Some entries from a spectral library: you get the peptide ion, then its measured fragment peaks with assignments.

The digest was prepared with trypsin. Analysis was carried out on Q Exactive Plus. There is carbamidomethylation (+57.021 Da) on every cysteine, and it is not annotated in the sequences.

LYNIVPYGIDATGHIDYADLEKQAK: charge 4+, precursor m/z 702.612
200.139 ... 11 <y2-H2O>
220.585 ... 3
228.134 ... 12 <internal-NI>
233.128 ... 10 <internal-PY-CO>
249.160 ... 13 <a2>
252.145 ... 2
261.123 ... 5 <internal-PY>
277.154 ... 7 <b2>
278.113 ... 5 <internal-YN>
327.201 ... 6 <internal-NIV>
391.198 ... 20 <b3>
456.714 ... 4
476.286 ... 5 <a4>
504.281 ... 6 <b4>
539.280 ... 4
539.772 ... 2
558.326 ... 3
571.294 ... 3
603.349 ... 3 <b5>
644.408 ... 3
690.357 ... 5
696.093 ... 2
716.437 ... 3 <y6>
777.377 ... 7
830.409 ... 3 <y15^2>
830.923 ... 4
964.478 ... 3 <y18-NH3^2>
973.981 ... 7
1055.512 ... 4
1065.562 ... 3 <y9>
1180.578 ... 6 <y10>
1293.639 ... 3
1320.732 ... 7
1376.739 ... 3
1774.851 ... 20 <y16>
1944.967 ... 36 <y18>
2108.032 ... 17 <y19>
2205.079 ... 100 <b20>
2304.137 ... 13 <y21>
2809.290 ... 7
ID confidence: 99%

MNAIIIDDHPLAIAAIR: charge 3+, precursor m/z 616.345
86.097 ... 15 <L/I immonium>
104.053 ... 14 <M immonium>
110.072 ... 6 <H immonium>
120.081 ... 42
130.065 ... 6
136.076 ... 3
159.092 ... 16
175.119 ... 5 <y1>
187.086 ... 3
199.180 ... 3
219.149 ... 56
235.106 ... 5
246.090 ... 11 <b2>
246.123 ... 11
247.144 ... 28
274.118 ... 7
316.166 ... 4
317.127 ... 13 <b3>
331.140 ... 3
334.176 ... 10
385.192 ... 5
452.223 ... 5
453.208 ... 3
509.247 ... 23
594.288 ... 5
656.313 ... 20
713.334 ... 91
824.533 ... 33 <y8>
882.383 ... 6
899.414 ... 35
961.591 ... 6 <y9>
968.432 ... 4
986.445 ... 100
1115.506 ... 4
1133.506 ... 10
1191.628 ... 4
1304.725 ... 9 <y12>
1417.810 ... 16 <y13>
1530.902 ... 4 <y14>
1601.933 ... 6 <y15>
ID confidence: 99%

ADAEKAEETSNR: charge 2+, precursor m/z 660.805
129.102 ... 54
147.113 ... 7
173.092 ... 6 <internal-AE-CO>
175.119 ... 13 <y1>
187.072 ... 12 <b2>
201.087 ... 12 <internal-AE>
240.135 ... 19 <internal-EK-H2O>
245.170 ... 7
258.108 ... 33 <b3>
258.146 ... 7 <internal-EK>
276.155 ... 8
301.188 ... 12
302.135 ... 5
303.193 ... 8
314.134 ... 6
341.147 ... 5
347.192 ... 6
359.158 ... 7 <y6-H2O^2>
385.172 ... 15
387.151 ... 10 <b4>
400.220 ... 8 <internal-AEKA>
432.209 ... 11
433.211 ... 17
448.241 ... 32
477.242 ... 16 <y4>
514.215 ... 21
523.253 ... 6 <y9-H2O^2>
532.250 ... 9 <y9^2>
563.266 ... 5
586.283 ... 11 <b6>
606.285 ... 14 <y5>
625.284 ... 16 <y11^2>
642.319 ... 23
645.808 ... 5
651.798 ... 23 <precursor-H2O^2>
717.703 ... 5
735.326 ... 49 <y6>
806.363 ... 100 <y7>
934.454 ... 59 <y8>
1134.542 ... 52 <y10>
ID confidence: 99%

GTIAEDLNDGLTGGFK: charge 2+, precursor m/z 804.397
199.181 ... 18
216.098 ... 17 <internal-TGG>
227.176 ... 15
228.134 ... 17 <internal-LN>
254.150 ... 46 <b3-H2O>
272.160 ... 27 <b3>
343.197 ... 18 <b4>
396.268 ... 12
402.162 ... 16
408.224 ... 14 <y4>
509.272 ... 24 <y5>
679.380 ... 30 <y7>
794.407 ... 19 <y8>
848.350 ... 13
904.879 ... 13
908.444 ... 67 <y9>
963.457 ... 12
964.464 ... 26
965.452 ... 19
966.467 ... 12
998.440 ... 12
1021.533 ... 48 <y10>
1040.456 ... 14
1078.549 ... 82
1089.583 ... 16
1090.605 ... 66
1136.556 ... 100 <y11>
1191.626 ... 53
1265.601 ... 80 <y12>
1336.631 ... 85 <y13>
1378.728 ... 25
1794.767 ... 21
1907.807 ... 24
2006.848 ... 39
2023.829 ... 61
2094.904 ... 23
2105.889 ... 23
2122.898 ... 57
2193.932 ... 20
2308.979 ... 19
ID confidence: 99%

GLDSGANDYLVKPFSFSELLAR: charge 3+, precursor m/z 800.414
171.113 ... 20 <b2>
220.509 ... 6
286.140 ... 13 <b3>
560.317 ... 6
583.815 ... 8 <y10^2>
611.430 ... 7
647.868 ... 22 <y11^2>
648.361 ... 5
654.314 ... 4
673.404 ... 8
688.405 ... 5 <y6>
714.947 ... 6
715.442 ... 6
771.481 ... 8
786.473 ... 6
789.972 ... 5
791.491 ... 13
811.446 ... 6
885.549 ... 5
892.969 ... 6
922.501 ... 10 <y8>
951.002 ... 5
985.519 ... 11 <y17^2>
1005.559 ... 31
1005.571 ... 16
1014.040 ... 13 <y18^2>
1039.505 ... 5
1069.578 ... 6 <y9>
1116.545 ... 8
1166.624 ... 100 <y10>
1294.715 ... 22 <y11>
1393.784 ... 12 <y12>
1513.921 ... 29
1582.964 ... 25
1598.983 ... 93
1669.937 ... 30 <y14>
1899.010 ... 16 <y16>
2028.058 ... 29
2114.098 ... 43 <y19>
2229.126 ... 64 <y20>
ID confidence: 99%